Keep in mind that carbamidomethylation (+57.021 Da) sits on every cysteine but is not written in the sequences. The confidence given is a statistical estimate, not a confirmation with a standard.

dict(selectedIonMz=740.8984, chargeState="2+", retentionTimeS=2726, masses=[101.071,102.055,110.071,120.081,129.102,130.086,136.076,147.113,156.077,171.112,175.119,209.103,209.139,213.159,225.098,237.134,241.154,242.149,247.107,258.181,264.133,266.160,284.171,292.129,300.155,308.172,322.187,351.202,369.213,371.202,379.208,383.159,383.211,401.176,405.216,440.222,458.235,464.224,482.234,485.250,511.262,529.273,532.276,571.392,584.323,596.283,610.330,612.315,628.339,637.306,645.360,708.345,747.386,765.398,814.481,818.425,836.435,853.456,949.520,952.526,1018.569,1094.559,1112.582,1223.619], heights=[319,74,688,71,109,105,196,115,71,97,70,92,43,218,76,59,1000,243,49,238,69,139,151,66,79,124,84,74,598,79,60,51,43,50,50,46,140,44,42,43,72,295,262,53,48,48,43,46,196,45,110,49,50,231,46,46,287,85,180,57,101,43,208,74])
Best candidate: (fo)-VIQYLAHVASSHK
Certainty: 0.90
Could also be: none close
Modifications: formylation on the N-terminus
Monoisotopic mass: 1479.7834 Da
Mass error: -0.8 ppm
Neutral mass: 1479.782 Da
Residues the ladder does not order: V1-I2
Assignments:
ion	m/z
immonium Q	101.071
immonium H	110.071
y1-H2O	129.102
y1-NH3	130.086
immonium Y	136.076
y1	147.113
internal-VA	171.112
internal-AH	209.103
internal-HV-CO	209.139
a2	213.159
internal-SH	225.098
internal-HV	237.134
b2	241.154
internal-IQ	242.149
internal-QY-CO	264.133
y2-H2O	266.160
y2	284.171
internal-QY	292.129
internal-AHV	308.172
internal-LAH	322.187
b3-H2O	351.202
b3	369.213
y3	371.202
internal-AHVA	379.208
internal-IQY	405.216
y4-H2O	440.222
y4	458.235
internal-YLAH	485.250
y5-H2O	511.262
y5	529.273
b4	532.276
y6-H2O	610.330
y11-NH3++	612.315
y6	628.339
b5	645.360
y7-H2O	747.386
y7	765.398
y8-H2O	818.425
y8	836.435
b7	853.456
y9	949.520
b8	952.526
y10	1112.582
y11-NH3	1223.619

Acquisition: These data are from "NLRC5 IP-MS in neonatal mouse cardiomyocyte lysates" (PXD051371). The sample derives from Mus musculus. Digestion: trypsin. The peptide ions were fragmented by HCD; the mass spectrometer was Q Exactive HF.